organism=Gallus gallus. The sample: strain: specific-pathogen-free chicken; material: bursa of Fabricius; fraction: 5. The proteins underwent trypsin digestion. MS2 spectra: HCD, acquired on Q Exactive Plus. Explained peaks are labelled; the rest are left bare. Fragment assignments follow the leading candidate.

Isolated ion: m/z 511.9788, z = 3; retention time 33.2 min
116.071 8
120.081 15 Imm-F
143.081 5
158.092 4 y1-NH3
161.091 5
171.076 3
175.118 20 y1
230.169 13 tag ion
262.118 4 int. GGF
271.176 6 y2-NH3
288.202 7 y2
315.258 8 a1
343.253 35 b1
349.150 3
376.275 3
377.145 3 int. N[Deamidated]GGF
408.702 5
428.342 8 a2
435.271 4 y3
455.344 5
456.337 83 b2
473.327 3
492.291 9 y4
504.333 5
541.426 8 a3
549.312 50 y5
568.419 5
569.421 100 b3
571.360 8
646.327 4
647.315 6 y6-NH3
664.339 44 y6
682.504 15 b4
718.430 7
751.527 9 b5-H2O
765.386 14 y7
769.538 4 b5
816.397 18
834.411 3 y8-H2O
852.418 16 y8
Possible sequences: {"[TMT6plex]-LILISTN[Deamidated]GGFIR": "very strong"}
Mods: a TMT 6/10/11-plex tag on the N-terminus and deamidation on N7; Chemical formula: C68[13C]4H121N16[15N]O19; Calculated mass: 1532.9129 Da; Cleavages seen: 11 of 11; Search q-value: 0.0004; Taxon: Gallus gallus